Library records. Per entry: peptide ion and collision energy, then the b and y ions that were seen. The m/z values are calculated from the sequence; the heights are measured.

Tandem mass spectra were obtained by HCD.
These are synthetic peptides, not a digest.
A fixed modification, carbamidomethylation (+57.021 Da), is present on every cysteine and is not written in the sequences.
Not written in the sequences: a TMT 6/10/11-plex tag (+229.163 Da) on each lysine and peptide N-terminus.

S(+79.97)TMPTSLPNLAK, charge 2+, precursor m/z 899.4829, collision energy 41
<peaks>
Masse 376.276, Int. 999 [y1]
Masse 397.169, Int. 220 [b1]
Masse 447.313, Int. 519 [y2]
Masse 498.216, Int. 40 [b2]
Masse 560.397, Int. 200 [y3]
Masse 629.257, Int. 70 [b3]
Masse 674.440, Int. 80 [y4]
Masse 771.493, Int. 709 [y5]
Masse 884.577, Int. 30 [y6]
Masse 971.609, Int. 50 [y7]
Masse 1169.709, Int. 40 [y9]
</peaks>

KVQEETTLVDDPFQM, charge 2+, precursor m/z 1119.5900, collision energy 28
<peaks>
Masse 278.117, Int. 130 [y2]
Masse 425.185, Int. 20 [y3]
Masse 522.238, Int. 300 [y4]
Masse 587.428, Int. 30 [b1]
Masse 637.265, Int. 70 [y5]
Masse 637.871, Int. 60 [b7^2+]
Masse 686.497, Int. 30 [b2]
Masse 694.414, Int. 160 [b8^2+]
Masse 743.948, Int. 210 [b9^2+]
Masse 752.292, Int. 40 [y6]
Masse 801.461, Int. 300 [b10^2+]
Masse 814.555, Int. 30 [b3]
Masse 858.975, Int. 999 [b11^2+]
Masse 907.501, Int. 110 [b12^2+]
Masse 943.598, Int. 40 [b4]
Masse 981.035, Int. 190 [b13^2+]
Masse 1045.065, Int. 290 [b14^2+]
Masse 1072.640, Int. 40 [b5]
Masse 1173.688, Int. 40 [b6]
Masse 1274.736, Int. 60 [b7]
Masse 1387.820, Int. 90 [b8]
Masse 1486.888, Int. 110 [b9]
Masse 1601.915, Int. 60 [b10]
Masse 1716.942, Int. 90 [b11]
</peaks>

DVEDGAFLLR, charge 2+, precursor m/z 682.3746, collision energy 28
<peaks>
Masse 175.119, Int. 490 [y1]
Masse 288.203, Int. 40 [y2]
Masse 345.197, Int. 250 [b1]
Masse 401.287, Int. 20 [y3]
Masse 444.266, Int. 90 [b2]
Masse 548.355, Int. 20 [y4]
Masse 573.308, Int. 120 [b3]
Masse 676.414, Int. 999 [y6]
Masse 688.335, Int. 889 [b4]
Masse 745.357, Int. 50 [b5]
Masse 791.441, Int. 100 [y7]
Masse 816.394, Int. 190 [b6]
Masse 920.484, Int. 70 [y8]
Masse 963.462, Int. 220 [b7]
Masse 1019.552, Int. 100 [y9]
Masse 1076.546, Int. 180 [b8]
Masse 1189.630, Int. 110 [b9]
</peaks>

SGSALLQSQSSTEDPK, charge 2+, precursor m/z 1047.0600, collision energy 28
<peaks>
Masse 317.202, Int. 10 [b1]
Masse 376.276, Int. 10 [y1]
Masse 461.256, Int. 10 [b3]
Masse 473.328, Int. 999 [y2]
Masse 532.293, Int. 40 [b4]
Masse 588.355, Int. 40 [y3]
Masse 645.377, Int. 70 [b5]
Masse 758.461, Int. 80 [b6]
Masse 886.520, Int. 80 [b7]
Masse 905.478, Int. 20 [y6]
Masse 973.552, Int. 20 [b8]
Masse 992.510, Int. 30 [y7]
Masse 1101.610, Int. 30 [b9]
Masse 1120.568, Int. 20 [y8]
Masse 1188.642, Int. 20 [b10]
Masse 1207.600, Int. 40 [y9]
Masse 1275.674, Int. 10 [b11]
Masse 1335.659, Int. 30 [y10]
Masse 1448.743, Int. 20 [y11]
Masse 1505.765, Int. 20 [b13]
Masse 1620.791, Int. 290 [b14]
</peaks>

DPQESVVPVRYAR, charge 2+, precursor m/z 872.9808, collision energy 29
<peaks>
Masse 175.119, Int. 40 [y1]
Masse 345.197, Int. 180 [b1]
Masse 409.219, Int. 10 [y3]
Masse 523.809, Int. 20 [y9^2+]
Masse 699.351, Int. 30 [b4]
Masse 700.886, Int. 999 [y12^2+]
Masse 761.442, Int. 20 [y6]
Masse 786.383, Int. 20 [b5]
Masse 885.452, Int. 20 [b6]
Masse 984.520, Int. 40 [b7]
Masse 1046.611, Int. 20 [y9]
Masse 1175.653, Int. 10 [y10]
Masse 1400.765, Int. 80 [y12]
Masse 1570.843, Int. 20 [b12]
</peaks>

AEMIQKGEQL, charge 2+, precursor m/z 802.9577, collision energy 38
<peaks>
Masse 301.207, Int. 470 [b1]
Masse 402.245, Int. 210 [y5^2+]
Masse 430.250, Int. 799 [b2]
Masse 561.290, Int. 769 [b3]
Masse 580.349, Int. 420 [b6^2+]
Masse 608.860, Int. 200 [b7^2+]
Masse 673.381, Int. 999 [b8^2+]
Masse 674.374, Int. 509 [b4]
Masse 737.410, Int. 639 [b9^2+]
Masse 931.541, Int. 360 [y6]
Masse 1044.625, Int. 190 [y7]
Masse 1175.666, Int. 230 [y8]
Masse 1304.708, Int. 120 [y9]
</peaks>

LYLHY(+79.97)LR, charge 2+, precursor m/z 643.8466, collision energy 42
<peaks>
Masse 175.119, Int. 679 [y1]
Masse 288.203, Int. 120 [y2]
Masse 334.649, Int. 40 [y4^2+]
Masse 343.254, Int. 519 [b1]
Masse 378.734, Int. 410 [b4^2+]
Masse 500.249, Int. 190 [b5^2+]
Masse 506.318, Int. 599 [b2]
Masse 531.233, Int. 130 [y3]
Masse 619.402, Int. 999 [b3]
Masse 668.292, Int. 220 [y4]
Masse 756.461, Int. 230 [b4]
Masse 781.376, Int. 190 [y5]
Masse 944.439, Int. 250 [y6]
Masse 999.490, Int. 50 [b5]
</peaks>

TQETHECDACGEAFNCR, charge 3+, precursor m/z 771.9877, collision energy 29
<peaks>
Masse 413.716, Int. 375 [b5^2+]
Masse 478.238, Int. 624 [b6^2+]
Masse 558.253, Int. 500 [b7^2+]
Masse 588.319, Int. 250 [b3]
Masse 615.767, Int. 999 [b8^2+]
Masse 651.285, Int. 749 [b9^2+]
Masse 667.298, Int. 375 [y5]
Masse 689.367, Int. 250 [b4]
Masse 731.300, Int. 500 [b10^2+]
Masse 824.332, Int. 375 [b12^2+]
Masse 826.426, Int. 125 [b5]
Masse 853.362, Int. 500 [y7]
Masse 859.851, Int. 375 [b13^2+]
Masse 1013.393, Int. 500 [y8]
Masse 1084.430, Int. 500 [y9]
Masse 1199.457, Int. 125 [y10]
Masse 1359.487, Int. 250 [y11]
Masse 1488.530, Int. 125 [y12]
</peaks>